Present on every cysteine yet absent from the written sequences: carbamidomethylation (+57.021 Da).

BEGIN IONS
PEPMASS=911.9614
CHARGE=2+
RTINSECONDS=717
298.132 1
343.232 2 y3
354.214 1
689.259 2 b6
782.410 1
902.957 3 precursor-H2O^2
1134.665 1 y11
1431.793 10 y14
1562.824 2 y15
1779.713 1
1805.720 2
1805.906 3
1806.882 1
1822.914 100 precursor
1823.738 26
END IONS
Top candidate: EMMPEAPQKPQAAAPVK
Probability correct: 0.90
Modified residues: none
Formula: C79H131N21O24S2
Calculated monoisotopic mass: 1821.9117 Da
Precursor mass error: -1.9 ppm
Backbone bonds with an ion: 4 of 16
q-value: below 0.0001
Organism: Akkermansia muciniphila

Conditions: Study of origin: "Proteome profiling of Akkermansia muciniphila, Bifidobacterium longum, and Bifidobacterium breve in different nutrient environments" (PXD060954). The sample originates from Akkermansia muciniphila ATCC BAA-835. The peptides result from digestion with trypsin. Source instrument: timsTOF Pro.